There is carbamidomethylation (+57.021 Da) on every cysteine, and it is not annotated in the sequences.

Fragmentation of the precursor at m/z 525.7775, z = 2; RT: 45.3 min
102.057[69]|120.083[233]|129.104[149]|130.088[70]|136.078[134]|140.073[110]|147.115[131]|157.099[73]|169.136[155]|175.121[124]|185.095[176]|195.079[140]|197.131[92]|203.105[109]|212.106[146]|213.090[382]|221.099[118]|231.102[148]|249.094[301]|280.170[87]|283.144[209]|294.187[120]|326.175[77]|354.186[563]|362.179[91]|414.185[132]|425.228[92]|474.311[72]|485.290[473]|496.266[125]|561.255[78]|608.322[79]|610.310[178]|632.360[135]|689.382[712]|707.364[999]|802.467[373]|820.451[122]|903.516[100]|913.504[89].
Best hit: M[+15.9949]TLGFPNVR, very likely, 90%
Monoisotopic mass: 1049.5328 Da
Precursor mass error: +7.3 ppm
Bond coverage: 6 of 8
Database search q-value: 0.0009
Source protein: Orotate phosphoribosyltransferase (pyrE, A0A1D2LXV8)
Location: 41-49
Organism: Brochothrix thermosphacta
Order not fixed by the main ion series: P6-V8
Annotation:
102.057[69] (?)|120.083[233] (immonium F)|129.104[149] (?)|130.088[70] (?)|136.078[134] (?)|140.073[110] (?)|147.115[131] (?)|157.099[73] (?)|169.136[155] (?)|175.121[124] (y1)|185.095[176] (b2-64)|195.079[140] (?)|197.131[92] (?)|203.105[109] (?)|212.106[146] (?)|213.090[382] (?)|221.099[118] (a2)|231.102[148] (?)|249.094[301] (b2)|280.170[87] (?)|283.144[209] (?)|294.187[120] (?)|326.175[77] (?)|354.186[563] (?)|362.179[91] (b3)|414.185[132] (?)|425.228[92] (?)|474.311[72] (?)|485.290[473] (y4)|496.266[125] (?)|561.255[78] (?)|608.322[79] (?)|610.310[178] (?)|632.360[135] (y5)|689.382[712] (y6)|707.364[999] (?)|802.467[373] (y7)|820.451[122] (?)|903.516[100] (y8)|913.504[89] (?).
Another precursor seems to contribute: ETLPNAMFK, 2+, precursor 525.77. Ions: y1 147.115, b2 231.102, y2 294.187, y3 425.228, y4 496.266, y5 610.310, y6 707.364, y7 820.451

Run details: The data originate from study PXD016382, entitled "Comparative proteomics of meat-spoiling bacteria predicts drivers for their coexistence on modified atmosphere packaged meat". Sample details: material: bacterial cells; medium: meat simulation medium; time: exponential growth phase. Proteins were proteolysed with trypsin. Precursors were fragmented using HCD; instrument: Q Exactive HF-X.